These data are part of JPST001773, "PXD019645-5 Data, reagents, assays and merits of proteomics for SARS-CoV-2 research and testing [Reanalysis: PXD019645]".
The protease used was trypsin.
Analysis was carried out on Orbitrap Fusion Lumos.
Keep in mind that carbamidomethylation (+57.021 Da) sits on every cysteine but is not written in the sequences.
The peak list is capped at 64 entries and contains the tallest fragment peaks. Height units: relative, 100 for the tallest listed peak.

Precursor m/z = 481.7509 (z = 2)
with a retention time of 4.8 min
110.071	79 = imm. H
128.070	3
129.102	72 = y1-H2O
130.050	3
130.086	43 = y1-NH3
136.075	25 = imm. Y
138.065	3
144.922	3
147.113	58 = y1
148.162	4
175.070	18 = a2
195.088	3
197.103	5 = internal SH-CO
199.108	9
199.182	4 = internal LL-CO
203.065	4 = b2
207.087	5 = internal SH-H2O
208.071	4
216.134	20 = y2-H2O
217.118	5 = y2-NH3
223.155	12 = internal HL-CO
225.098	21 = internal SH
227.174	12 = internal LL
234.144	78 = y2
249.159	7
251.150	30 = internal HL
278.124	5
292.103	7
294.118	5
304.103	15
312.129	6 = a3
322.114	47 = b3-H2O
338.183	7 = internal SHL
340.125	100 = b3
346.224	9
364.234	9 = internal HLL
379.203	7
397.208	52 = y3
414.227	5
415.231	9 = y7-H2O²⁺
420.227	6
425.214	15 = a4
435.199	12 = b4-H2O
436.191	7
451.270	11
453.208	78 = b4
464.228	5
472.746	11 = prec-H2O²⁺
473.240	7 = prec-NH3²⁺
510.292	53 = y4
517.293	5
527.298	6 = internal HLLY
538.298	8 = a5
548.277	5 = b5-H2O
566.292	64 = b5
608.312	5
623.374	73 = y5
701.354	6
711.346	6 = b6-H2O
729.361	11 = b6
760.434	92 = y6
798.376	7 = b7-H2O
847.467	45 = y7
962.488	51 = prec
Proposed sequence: DSHLLYSK
Confidence: confident, 99%
Theoretical neutral mass: 961.4869 Da | Observed mass: 961.487 Da | Order not shown by the fragments: none